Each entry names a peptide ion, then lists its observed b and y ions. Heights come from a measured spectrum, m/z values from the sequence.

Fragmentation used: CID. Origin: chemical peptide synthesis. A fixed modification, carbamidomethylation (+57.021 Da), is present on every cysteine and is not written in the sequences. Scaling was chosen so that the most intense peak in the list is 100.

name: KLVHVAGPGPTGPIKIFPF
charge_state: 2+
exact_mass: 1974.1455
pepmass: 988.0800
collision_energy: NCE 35
mz_values: [341.25,410.21,430.26,478.31,510.30,523.29,529.31,577.38,587.34,606.35,648.42,651.39,662.89,664.37,705.44,726.94,749.43,764.47,783.48,802.49,817.96,857.01,859.51,861.52,867.49,905.54,918.54,924.03,956.57,1019.59,1057.62,1114.64,1116.65,1173.67,1211.69,1270.72,1324.77,1327.74,1398.78,1452.87,1497.85,1565.95,1634.91,1713.02,1733.97,1847.06]
intensity_values: [1,3,1,2,1,1,1,4,1,1,5,2,3,1,4,5,1,1,16,1,3,100,3,7,1,11,2,1,1,1,3,2,2,1,1,4,4,5,6,2,2,2,1,2,1,1]
annotation: ["b(3)","y(3)","b(9)++","b(4)","y(9)++","y(4)","b(11)++","b(5)","y(11)++","b(13)++","b(6)","y(5)","b(14)++","y(13)++","b(7)","b(15)++","y(15)++","y(6)","b(16)++","b(8)","y(16)++","b(17)++","b(9)","y(7)","y(17)++","b(18)++","y(8)","y(18)++","b(10)","y(9)","b(11)","b(12)","y(10)","y(11)","b(13)","y(12)","b(14)","y(13)","y(14)","b(15)","y(15)","b(16)","y(16)","b(17)","y(17)","y(18)"]

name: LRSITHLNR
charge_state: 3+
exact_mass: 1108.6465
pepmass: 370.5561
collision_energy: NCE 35
mz_values: [145.08,175.12,179.12,270.16,270.19,286.18,289.16,320.68,354.71,357.22,377.22,402.25,411.25,420.74,468.27,470.31,498.79,539.30,571.36,640.35,708.42,753.44,821.50]
intensity_values: [1,16,1,52,52,9,28,9,47,10,2,100,9,8,8,18,4,23,31,3,5,1,1]
annotation: ["y(2)++","y(1)","b(3)++","y(4)++","b(2)","b(5)++","y(2)","y(5)++","b(6)++","b(3)","y(6)++","y(3)","b(7)++","y(7)++","b(8)++","b(4)","y(8)++","y(4)","b(5)","y(5)","b(6)","y(6)","b(7)"]

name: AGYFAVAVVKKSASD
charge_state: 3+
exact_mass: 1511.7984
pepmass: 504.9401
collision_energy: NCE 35
mz_values: [221.08,254.12,292.11,292.13,318.17,367.71,379.15,417.24,439.20,452.76,502.29,507.24,510.23,537.81,567.84,609.30,611.35,611.35,635.34,646.87,680.34,690.39,692.88,721.39,734.40,779.41,833.47,878.48,904.51,1003.58,1006.57,1074.62]
intensity_values: [1,1,10,10,1,1,1,4,6,5,1,1,1,70,1,1,89,89,2,1,1,1,100,57,1,1,1,1,1,1,1,1]
annotation: ["y(2)","y(5)++","y(3)","b(3)","y(6)++","y(7)++","y(4)","y(8)++","b(4)","y(9)++","y(10)++","y(5)","b(5)","y(11)++","b(11)++","b(6)","y(12)++","b(12)++","y(6)","b(13)++","b(7)","b(14)++","y(13)++","y(14)++","y(7)","b(8)","y(8)","b(9)","y(9)","y(10)","b(10)","y(11)"]

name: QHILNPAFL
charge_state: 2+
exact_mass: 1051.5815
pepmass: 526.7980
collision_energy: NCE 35
mz_values: [266.12,279.17,303.67,350.21,352.20,379.21,387.72,447.26,461.25,492.29,561.30,606.34,674.39,703.39,774.43,787.47,921.49,924.53]
intensity_values: [1,19,1,1,2,3,12,21,100,2,4,13,1,1,32,1,5,1]
annotation: ["b(2)","y(2)","b(5)++","y(3)","b(6)++","b(3)","b(7)++","y(4)","b(8)++","b(4)","y(5)","b(5)","y(6)","b(6)","b(7)","y(7)","b(8)","y(8)"]